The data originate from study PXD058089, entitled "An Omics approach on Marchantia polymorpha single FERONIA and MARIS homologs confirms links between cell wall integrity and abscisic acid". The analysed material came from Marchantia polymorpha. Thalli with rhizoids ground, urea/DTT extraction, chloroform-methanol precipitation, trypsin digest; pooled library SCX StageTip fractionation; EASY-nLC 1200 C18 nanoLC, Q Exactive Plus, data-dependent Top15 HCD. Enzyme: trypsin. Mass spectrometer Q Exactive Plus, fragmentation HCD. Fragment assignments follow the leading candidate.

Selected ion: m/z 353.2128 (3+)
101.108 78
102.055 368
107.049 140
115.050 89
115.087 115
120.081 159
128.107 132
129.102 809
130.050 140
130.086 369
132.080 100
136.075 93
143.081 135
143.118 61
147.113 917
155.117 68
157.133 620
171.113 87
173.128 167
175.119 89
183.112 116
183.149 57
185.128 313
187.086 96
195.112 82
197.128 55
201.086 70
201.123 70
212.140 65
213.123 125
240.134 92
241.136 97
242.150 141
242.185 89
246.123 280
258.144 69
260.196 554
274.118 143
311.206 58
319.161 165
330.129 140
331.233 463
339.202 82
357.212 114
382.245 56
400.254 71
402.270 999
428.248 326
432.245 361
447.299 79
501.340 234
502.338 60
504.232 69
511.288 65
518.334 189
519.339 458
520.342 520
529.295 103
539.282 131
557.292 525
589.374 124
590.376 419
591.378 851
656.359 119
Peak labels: 147.113 = y1 +K, 260.196 = y2 +L, 331.233 = y3 +A, 402.270 = y4 +A, 501.340 = y5 +V, 357.212 = b3 +KVE, 428.248 = b4 +A, 557.292 = b5 +E, 656.359 = b6 +V, 129.102 = y1-H2O, 130.086 = y1-NH3, 242.185 = y2-H2O, 339.202 = b3-H2O, 539.282 = b5-H2O, 101.108 = a1, 400.254 = a4, 529.295 = a5, 242.150 = int. VAA, 330.129 = int. EAE, 102.055 = imm(E)
Proposed peptides:
- KVEAEVAALK - secure
Monoisotopic mass: 1056.6179 Da | Backbone bonds with an ion: 7 of 9 | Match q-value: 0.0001 | Measured neutral mass: 1056.617 Da